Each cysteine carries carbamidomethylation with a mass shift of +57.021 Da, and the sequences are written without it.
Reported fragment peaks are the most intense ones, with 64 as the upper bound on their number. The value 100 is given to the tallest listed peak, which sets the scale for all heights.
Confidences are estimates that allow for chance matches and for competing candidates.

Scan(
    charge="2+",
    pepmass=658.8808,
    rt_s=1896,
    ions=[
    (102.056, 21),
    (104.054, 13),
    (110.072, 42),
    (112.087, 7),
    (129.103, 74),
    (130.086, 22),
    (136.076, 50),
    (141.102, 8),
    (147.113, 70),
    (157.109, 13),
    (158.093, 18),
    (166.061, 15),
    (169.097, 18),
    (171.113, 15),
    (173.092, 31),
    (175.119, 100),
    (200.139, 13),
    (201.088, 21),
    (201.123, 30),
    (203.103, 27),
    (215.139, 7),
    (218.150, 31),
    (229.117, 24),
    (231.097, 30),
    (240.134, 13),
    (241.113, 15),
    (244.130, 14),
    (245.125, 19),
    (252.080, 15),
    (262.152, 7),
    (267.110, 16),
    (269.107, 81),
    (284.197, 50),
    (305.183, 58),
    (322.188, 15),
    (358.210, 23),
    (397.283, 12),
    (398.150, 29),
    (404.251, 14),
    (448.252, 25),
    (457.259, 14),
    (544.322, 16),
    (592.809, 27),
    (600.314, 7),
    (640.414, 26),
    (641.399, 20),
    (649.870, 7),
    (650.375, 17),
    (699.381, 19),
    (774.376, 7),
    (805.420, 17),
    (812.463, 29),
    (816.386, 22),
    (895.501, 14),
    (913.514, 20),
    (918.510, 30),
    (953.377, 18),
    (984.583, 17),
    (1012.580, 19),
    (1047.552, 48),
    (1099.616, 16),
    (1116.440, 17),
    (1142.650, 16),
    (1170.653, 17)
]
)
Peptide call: RLSNEVLTVSAK
Chance of being right: 99%
PTMs: none
Theoretical neutral mass: 1315.7460 Da
Matched intensity: 37%
Bonds covered: 7 of 11
Source protein: Uncharacterized protein (MXAN_6757, Q1CXJ9)
Protein positions: 72-83
Precursor neutral mass: 1315.747 Da
Annotation:
- E immonium, 102.056
- R-NH3 immonium, 112.087
- y1-H2O, 129.103
- y1-NH3, 130.086
- y1, 147.113
- y2-H2O, 200.139
- y2-NH3, 201.123
- y2, 218.150
- y3, 305.183
- y4, 404.251
- b8-H2O++, 448.252
- b8++, 457.259
- b5, 600.314
- precursor-H2O++, 649.870
- precursor-NH3++, 650.375
- b6, 699.381
- b7, 812.463
- b8-H2O, 895.501
- b8, 913.514
- a9, 984.583
- b9, 1012.580
- b10, 1099.616
- y11-H2O, 1142.650
- b11, 1170.653

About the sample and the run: The sample analysed here came from Myxococcus xanthus DK 1622. Experimental condition: strain: DK1622 derivative. Enzymatic digestion was performed using trypsin. The instrument in this experiment was Q Exactive.